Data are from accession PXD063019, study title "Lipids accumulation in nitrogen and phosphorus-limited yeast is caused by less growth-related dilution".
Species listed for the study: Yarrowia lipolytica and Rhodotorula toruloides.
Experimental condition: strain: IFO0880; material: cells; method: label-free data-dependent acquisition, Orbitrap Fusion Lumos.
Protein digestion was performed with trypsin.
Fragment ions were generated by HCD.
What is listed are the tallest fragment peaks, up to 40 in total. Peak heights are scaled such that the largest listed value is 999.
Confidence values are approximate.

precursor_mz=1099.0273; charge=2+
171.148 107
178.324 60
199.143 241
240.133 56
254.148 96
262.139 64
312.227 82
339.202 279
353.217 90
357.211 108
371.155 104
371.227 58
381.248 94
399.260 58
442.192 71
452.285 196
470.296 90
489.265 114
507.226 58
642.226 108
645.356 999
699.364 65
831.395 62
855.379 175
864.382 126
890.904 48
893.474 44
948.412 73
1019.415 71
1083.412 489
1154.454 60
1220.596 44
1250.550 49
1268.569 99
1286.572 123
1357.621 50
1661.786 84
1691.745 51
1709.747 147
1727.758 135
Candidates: {"VVISAPSADAPMYVC(+47.98)GVNLDK": 0.35, "something unlisted": 0.65}
Measured neutral mass: 2196.040 Da
Annotation:
262.14  y2
489.27  y4
645.36  y6
1286.57  y11
1357.62  y12
1727.76  y16
864.38  y16 2+
199.14  b2
312.23  b3
399.26  b4
470.30  b5
357.21  y3-H2O
1268.57  y11-H2O
1709.75  y16-H2O
855.38  y16-H2O 2+
381.25  b4-H2O
452.29  b5-H2O
893.47  b10-H2O
171.15  a2
371.16  int. PSAD
371.23  int. VISA
442.19  int. PSADA
642.23  int. PMYVC(+47.98)